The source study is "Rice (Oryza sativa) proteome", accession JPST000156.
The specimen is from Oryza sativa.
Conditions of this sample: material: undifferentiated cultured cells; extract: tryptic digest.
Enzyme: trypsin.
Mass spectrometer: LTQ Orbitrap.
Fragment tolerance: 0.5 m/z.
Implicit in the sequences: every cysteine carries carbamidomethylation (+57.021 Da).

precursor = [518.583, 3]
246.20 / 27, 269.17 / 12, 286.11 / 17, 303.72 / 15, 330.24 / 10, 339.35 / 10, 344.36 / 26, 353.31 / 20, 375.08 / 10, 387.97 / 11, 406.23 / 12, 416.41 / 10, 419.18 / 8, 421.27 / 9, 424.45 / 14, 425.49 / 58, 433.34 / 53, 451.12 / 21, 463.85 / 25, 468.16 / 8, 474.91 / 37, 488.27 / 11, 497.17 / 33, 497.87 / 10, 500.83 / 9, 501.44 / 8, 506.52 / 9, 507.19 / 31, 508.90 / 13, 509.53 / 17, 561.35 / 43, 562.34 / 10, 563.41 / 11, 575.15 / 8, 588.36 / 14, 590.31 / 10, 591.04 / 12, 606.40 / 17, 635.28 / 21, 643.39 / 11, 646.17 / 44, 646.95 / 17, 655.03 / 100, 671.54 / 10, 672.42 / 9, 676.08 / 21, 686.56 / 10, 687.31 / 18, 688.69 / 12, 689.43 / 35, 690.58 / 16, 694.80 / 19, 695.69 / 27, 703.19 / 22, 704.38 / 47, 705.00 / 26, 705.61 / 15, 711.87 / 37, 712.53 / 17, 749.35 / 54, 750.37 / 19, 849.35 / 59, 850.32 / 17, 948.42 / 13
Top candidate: MHHLSVCQWEVK [near certain, 99%]
Mods: only the fixed ones | Molecular formula: C68H104N20O18S2 | Monoisotopic mass: 1552.7279 Da | Intensity explained: 52% | Protein: Acetyl-CoA carboxylase 2 (ACC2, B9FK36) | Position in protein: 1496-1507 | Residues the ladder does not order: L4-S5
Interpreted peaks: y2 = 246.20 | y3 = 375.08 | y4 = 561.35 | y5 = 689.43 | y6 = 849.35 | y6^2+ = 425.49 | y7 = 948.42 | y7^2+ = 474.91 | y9^2+ = 575.15 | y10^2+ = 643.39 | y11^2+ = 711.87 | b2 = 269.17 | b3 = 406.23 | b5 = 606.40 | b5^2+ = 303.72 | b6^2+ = 353.31 | b7^2+ = 433.34 | b8^2+ = 497.17 | b9^2+ = 590.31 | b10^2+ = 655.03 | b11^2+ = 704.38 | b5-H2O = 588.36 | y4 iso1 = 562.34 | y5 iso1 = 690.58 | y6 iso1 = 850.32